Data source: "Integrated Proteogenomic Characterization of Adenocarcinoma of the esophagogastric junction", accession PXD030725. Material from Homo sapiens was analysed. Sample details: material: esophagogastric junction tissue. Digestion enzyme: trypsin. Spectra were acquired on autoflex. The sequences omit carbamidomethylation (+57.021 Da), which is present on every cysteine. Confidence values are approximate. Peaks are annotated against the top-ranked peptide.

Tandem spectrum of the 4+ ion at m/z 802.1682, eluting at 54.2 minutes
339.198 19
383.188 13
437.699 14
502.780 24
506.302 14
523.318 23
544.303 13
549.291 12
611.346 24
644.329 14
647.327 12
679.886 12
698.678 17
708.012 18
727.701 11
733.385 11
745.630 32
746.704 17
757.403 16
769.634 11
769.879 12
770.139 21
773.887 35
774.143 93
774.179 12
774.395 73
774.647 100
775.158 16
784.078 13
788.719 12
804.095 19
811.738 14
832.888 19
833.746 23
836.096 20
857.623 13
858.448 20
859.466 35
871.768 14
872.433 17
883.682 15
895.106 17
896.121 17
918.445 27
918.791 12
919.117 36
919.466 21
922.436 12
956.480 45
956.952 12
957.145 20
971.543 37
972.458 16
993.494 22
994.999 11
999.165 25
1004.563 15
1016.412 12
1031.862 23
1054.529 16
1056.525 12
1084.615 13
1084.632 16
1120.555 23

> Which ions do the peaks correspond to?
644.329 = y5 | 757.403 = y6 +L | 858.448 = y7 +T | 971.543 = y8 +L | 1084.632 = y9 +L | 611.346 = y10²⁺ +H | 679.886 = y11²⁺ +H | 833.746 = y20³⁺ | 895.106 = y22³⁺ +AI | 918.791 = y23³⁺ +A | 956.480 = y24³⁺ +L | 999.165 = y25³⁺ +Q | 773.887 = y26⁴⁺ +P | 339.198 = b3 +LPQ | 523.318 = b5 +LA | 708.012 = b18³⁺ | 919.466 = b24³⁺ | 506.302 = b5-NH3 | 774.143 = y26⁴⁺ M+1 | 774.395 = y26⁴⁺ M+2 | 774.647 = y26⁴⁺ M+3

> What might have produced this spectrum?
LPQLAAIHHNNCMYIAHHLLTLGHQFR
Confidence: 99%